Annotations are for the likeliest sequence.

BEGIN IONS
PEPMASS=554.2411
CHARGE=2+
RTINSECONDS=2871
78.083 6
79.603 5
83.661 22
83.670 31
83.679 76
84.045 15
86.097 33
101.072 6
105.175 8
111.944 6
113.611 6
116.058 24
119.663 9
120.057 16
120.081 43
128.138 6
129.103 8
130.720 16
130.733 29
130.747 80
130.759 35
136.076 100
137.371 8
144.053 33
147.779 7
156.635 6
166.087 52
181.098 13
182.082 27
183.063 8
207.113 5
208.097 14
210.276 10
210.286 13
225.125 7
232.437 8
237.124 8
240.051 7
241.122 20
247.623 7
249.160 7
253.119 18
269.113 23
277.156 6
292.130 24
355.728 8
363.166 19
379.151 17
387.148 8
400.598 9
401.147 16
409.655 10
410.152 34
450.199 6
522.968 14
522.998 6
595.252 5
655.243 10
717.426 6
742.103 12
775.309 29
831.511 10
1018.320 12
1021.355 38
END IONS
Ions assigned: 166.087 [y1], 253.119 [y2], 292.130 [b2], 363.166 [b3], 450.199 [b4], 595.252 [b5-H2O], 84.045 [Q-NH3 immonium], 101.072 [Q immonium], 120.081 [F immonium], 136.076 [Y immonium]
Assignment: YQASYNQSF
Certainty: 99%
Competing matches: nothing close
Modified residues: none; Chemical formula: C50H66N12O17; Explained intensity: 24%; Cleavages seen: 5 of 8; Protein: Caprin-1 (CAPRIN1, Q14444); Species: Homo sapiens; Order not fixed by the main ion series: Y1-Q2, Y5-Q7

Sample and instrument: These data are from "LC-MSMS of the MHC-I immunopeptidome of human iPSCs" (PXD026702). The sample under study is from Homo sapiens. Cell pellets lysed in detergent buffer, MHC-I complexes immunoprecipitated with W6/32 beads, acid-eluted, peptides desalted on C18 stage tips; nanoLC C18 (56 or 106 min gradient) on Q Exactive HF, positive mode, top-20 DDA. No protease step here; the peptides were measured undigested. Instrument: Q Exactive HF.